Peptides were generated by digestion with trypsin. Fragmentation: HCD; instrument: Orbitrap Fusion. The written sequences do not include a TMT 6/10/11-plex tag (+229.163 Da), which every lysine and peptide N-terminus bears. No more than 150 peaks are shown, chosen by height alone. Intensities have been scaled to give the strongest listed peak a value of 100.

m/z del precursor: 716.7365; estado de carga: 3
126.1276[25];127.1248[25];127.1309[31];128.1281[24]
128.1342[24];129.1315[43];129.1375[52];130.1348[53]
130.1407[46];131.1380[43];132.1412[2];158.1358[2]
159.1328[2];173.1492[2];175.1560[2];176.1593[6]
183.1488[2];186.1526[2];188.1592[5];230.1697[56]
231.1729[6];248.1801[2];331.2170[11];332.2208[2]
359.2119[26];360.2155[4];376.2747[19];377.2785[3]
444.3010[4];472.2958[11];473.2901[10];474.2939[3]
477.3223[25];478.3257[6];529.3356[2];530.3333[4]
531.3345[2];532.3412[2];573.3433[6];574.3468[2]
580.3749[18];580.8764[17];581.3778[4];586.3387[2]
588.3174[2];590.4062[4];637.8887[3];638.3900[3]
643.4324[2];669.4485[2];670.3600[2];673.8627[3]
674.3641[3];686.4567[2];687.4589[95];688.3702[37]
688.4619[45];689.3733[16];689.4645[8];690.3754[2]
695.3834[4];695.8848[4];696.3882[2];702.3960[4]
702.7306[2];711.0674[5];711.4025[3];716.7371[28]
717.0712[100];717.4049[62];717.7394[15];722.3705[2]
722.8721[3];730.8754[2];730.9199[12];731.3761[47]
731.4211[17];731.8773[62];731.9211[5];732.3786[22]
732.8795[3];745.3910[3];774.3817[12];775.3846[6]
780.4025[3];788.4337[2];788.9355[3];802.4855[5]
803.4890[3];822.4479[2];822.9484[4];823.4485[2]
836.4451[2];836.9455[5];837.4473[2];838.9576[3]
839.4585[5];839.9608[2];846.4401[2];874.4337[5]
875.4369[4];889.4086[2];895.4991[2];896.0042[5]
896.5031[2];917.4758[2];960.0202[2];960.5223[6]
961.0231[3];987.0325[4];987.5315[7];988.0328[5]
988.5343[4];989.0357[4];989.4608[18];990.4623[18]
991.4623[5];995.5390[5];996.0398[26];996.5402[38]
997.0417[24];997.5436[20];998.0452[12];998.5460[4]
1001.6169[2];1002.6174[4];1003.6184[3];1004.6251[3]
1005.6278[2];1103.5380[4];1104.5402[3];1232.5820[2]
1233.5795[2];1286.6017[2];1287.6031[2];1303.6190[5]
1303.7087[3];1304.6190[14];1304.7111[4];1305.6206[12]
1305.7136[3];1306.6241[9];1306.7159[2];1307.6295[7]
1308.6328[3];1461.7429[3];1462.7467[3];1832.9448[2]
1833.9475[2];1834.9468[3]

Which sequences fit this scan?
ELTDGEDKDPITK
Confidence: firm
Alternative assignments: -

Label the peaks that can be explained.
- 126.1276: reporter ion
- 127.1248: reporter ion
- 127.1309: reporter ion
- 128.1281: reporter ion
- 128.1342: reporter ion
- 129.1315: reporter ion
- 129.1375: reporter ion
- 130.1348: reporter ion
- 130.1407: reporter ion
- 131.1380: reporter ion
- 132.1412: reporter ion iso1
- 230.1697: tag ion
- 231.1729: tag ion iso1
- 331.2170: a1
- 332.2208: a1 iso1
- 359.2119: b1
- 360.2155: b1 iso1
- 376.2747: y1
- 377.2785: y1 iso1
- 444.3010: a2
- 472.2958: b2
- 473.2901: DK internal
- 474.2939: DK internal iso1
- 477.3223: y2
- 478.3257: y2 iso1
- 573.3433: b3
- 574.3468: b3 iso1
- 580.3749: y6²⁺
- 580.8764: y6²⁺ iso1
- 581.3778: y6²⁺ iso2
- 588.3174: DKD internal
- 590.4062: y3
- 637.8887: y7²⁺
- 638.3900: y7²⁺ iso1
- 669.4485: y4-H2O
- 670.3600: b4-H2O
- 673.8627: b8²⁺
- 674.3641: b8²⁺ iso1
- 687.4589: y4
- 688.3702: b4
- 688.4619: y4 iso1
- 689.3733: b4 iso1
- 689.4645: y4 iso2
- 690.3754: b4 iso2
- 711.0674: precursor-NH3³⁺
- 711.4025: precursor-NH3³⁺ iso1
- 716.7371: precursor³⁺
- 722.3705: b9-H2O²⁺
- 722.8721: b9-H2O²⁺ iso1
- 730.9199: y9²⁺
- 731.3761: b9²⁺
- 731.4211: y9²⁺ iso1
- 731.8773: b9²⁺ iso1
- 731.9211: y9²⁺ iso2
- 732.3786: b9²⁺ iso2
- 732.8795: b9²⁺ iso3
- 745.3910: b5
- 788.4337: y10²⁺
- 788.9355: y10²⁺ iso1
- 802.4855: y5
- 803.4890: y5 iso1
- 836.4451: b11²⁺
- 836.9455: b11²⁺ iso1
- 837.4473: b11²⁺ iso2
- 838.9576: y11²⁺
- 839.4585: y11²⁺ iso1
- 839.9608: y11²⁺ iso2
- 846.4401: a6
- 874.4337: b6
- 875.4369: b6 iso1
- 895.4991: y12²⁺
- 989.4608: b7
- 990.4623: b7 iso1
- 991.4623: b7 iso2
- 1461.7429: b9
- 1462.7467: b9 iso1

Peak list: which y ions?
y1, y2, y3, y4, y5, y6, y7, y9, y10, y11 and y12.

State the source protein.
GH08978p (Dmel\CG10126, Q86PF4), residues 34 to 46 (not unique: other genes encoding it, 1).

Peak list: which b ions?
b1, b2, b3, b4, b5, b6, b7, b8, b9 and b11.